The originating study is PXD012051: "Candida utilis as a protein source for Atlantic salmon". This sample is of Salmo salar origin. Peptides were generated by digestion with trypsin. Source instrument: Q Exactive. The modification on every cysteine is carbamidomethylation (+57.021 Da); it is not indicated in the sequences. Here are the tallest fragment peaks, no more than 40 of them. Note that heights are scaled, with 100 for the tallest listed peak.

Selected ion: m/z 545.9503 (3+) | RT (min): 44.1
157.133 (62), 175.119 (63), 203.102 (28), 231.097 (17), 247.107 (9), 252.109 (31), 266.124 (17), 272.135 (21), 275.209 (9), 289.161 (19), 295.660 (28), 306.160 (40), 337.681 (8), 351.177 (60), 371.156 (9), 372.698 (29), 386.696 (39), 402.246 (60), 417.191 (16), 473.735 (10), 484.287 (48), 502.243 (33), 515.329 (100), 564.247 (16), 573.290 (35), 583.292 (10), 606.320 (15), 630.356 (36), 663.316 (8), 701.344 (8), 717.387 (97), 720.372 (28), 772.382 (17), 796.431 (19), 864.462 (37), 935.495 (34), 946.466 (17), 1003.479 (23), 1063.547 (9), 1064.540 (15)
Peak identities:
mz,ion
175.119,y1
289.161,y2
402.246,y3
515.329,y4
630.356,y5
717.387,y6
864.462,y7
935.495,y8
1063.547,y9
573.290,b5
701.344,b6
351.177,b6^2
772.382,b7
386.696,b7^2
272.135,y2-NH3
157.133,a2
252.109,int. NH
266.124,int. HQ
Best candidate: ALNHHQAFSDIINR
Estimated confidence: 0.99
Also possible: none in contention
Calculated monoisotopic mass: 1634.8277 Da
Mass error: +0.8 ppm
Cleavages seen: 9 of 13
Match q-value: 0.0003